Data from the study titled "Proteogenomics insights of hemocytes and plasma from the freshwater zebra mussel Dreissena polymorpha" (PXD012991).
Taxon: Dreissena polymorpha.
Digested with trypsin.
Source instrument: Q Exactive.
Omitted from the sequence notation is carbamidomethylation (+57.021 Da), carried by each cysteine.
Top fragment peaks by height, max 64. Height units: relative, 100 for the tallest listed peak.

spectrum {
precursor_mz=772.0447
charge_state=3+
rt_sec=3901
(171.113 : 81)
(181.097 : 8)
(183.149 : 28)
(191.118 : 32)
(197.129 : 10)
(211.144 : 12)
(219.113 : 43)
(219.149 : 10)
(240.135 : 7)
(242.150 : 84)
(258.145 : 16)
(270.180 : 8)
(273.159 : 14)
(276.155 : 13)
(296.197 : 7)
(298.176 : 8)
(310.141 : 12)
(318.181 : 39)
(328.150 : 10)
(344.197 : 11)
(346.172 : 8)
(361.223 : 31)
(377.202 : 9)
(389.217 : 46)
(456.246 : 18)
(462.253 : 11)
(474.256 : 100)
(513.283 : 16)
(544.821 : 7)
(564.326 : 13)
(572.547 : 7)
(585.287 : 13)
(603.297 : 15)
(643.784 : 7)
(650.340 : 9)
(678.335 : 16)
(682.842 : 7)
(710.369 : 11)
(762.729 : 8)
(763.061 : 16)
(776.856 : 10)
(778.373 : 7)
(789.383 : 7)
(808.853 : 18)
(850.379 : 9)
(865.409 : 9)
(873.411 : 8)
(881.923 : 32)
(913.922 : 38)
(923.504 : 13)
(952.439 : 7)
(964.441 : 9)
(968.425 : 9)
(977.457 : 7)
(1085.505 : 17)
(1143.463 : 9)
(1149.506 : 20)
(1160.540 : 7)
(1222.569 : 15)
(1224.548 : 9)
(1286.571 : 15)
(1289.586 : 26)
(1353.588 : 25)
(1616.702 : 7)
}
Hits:
1) AVAFVPISGWHGDNM(+15.99)IEPTEK 0.99
Modifications: oxidation on M15 | Calculated mass: 2313.1100 Da | Observed mass: 2313.112 Da | Order not shown by the fragments: A1-V2, P6-I7, S8-W10, G12-D13, N14-I16, E20-K21
What each peak is: 171.113 = b2; 183.149 = internal-PI-28; 191.118 = internal-AF-28; 197.129 = internal-VP; 211.144 = internal-PI; 219.113 = internal-AF; 242.150 = b3; 258.145 = y2-18; 276.155 = y2; 298.176 = internal-PIS; 310.141 = internal-EPT-18; 318.181 = internal-VAF; 328.150 = internal-EPT; 344.197 = internal-FVP; 361.223 = a4; 377.202 = y3; 389.217 = b4; 456.246 = y4-18; 474.256 = y4; 585.287 = y5-18; 603.297 = y5; 643.784 = y11^2; 678.335 = internal-PISGWH; 776.856 = y14-64^2; 808.853 = y14^2; 881.923 = y16-64^2; 913.922 = y16^2; 977.457 = y8; 1085.505 = y10-64; 1149.506 = y10; 1222.569 = y11-64; 1286.571 = y11; 1616.702 = y14